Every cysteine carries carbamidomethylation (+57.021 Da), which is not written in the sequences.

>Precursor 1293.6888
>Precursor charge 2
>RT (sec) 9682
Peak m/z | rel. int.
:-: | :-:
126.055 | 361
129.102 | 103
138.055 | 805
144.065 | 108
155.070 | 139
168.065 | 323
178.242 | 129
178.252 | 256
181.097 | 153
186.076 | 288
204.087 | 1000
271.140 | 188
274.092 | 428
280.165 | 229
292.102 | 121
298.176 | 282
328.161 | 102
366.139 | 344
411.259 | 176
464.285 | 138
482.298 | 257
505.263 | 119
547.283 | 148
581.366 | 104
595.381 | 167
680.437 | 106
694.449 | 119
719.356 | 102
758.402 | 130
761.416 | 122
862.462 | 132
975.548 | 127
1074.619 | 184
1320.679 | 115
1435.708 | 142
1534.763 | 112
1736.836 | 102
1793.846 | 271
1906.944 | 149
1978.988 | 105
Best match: VVPTVLALGSDVDMDVLTTLSLGDR (90%)
Chemical formula: C112H192N28O39S | Theoretical neutral mass: 2585.3622 Da | Precursor mass error: +0.3 ppm | Bonds covered: 11 of 24 | Protein: Collagen alpha-2(VI) chain (COL6A2, P12110) | Species: Homo sapiens | Neutral mass: 2585.363 Da
Identified fragments: 280.165 internal VPT-H2O; 298.176 internal VPT; 411.259 internal PTVL; 482.298 internal PTVLA; 547.283 y5; 595.381 internal PTVLAL; 680.437 b7; 761.416 y7; 862.462 y8; 975.548 y9; 1074.619 y10; 1320.679 y12; 1435.708 y13; 1534.763 y14; 1736.836 y16; 1793.846 y17; 1906.944 y18

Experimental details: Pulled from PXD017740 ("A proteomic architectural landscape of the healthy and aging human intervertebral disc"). Sample species: Homo sapiens. Experimental condition: material: intervertebral disc; extract: 4M guanidine hydrochloride extract, tryptic peptides; fraction: high pH reversed-phase fraction 2. The protease here was trypsin. Mass spectrometer: Orbitrap Fusion Lumos. Fragmentation method: HCD.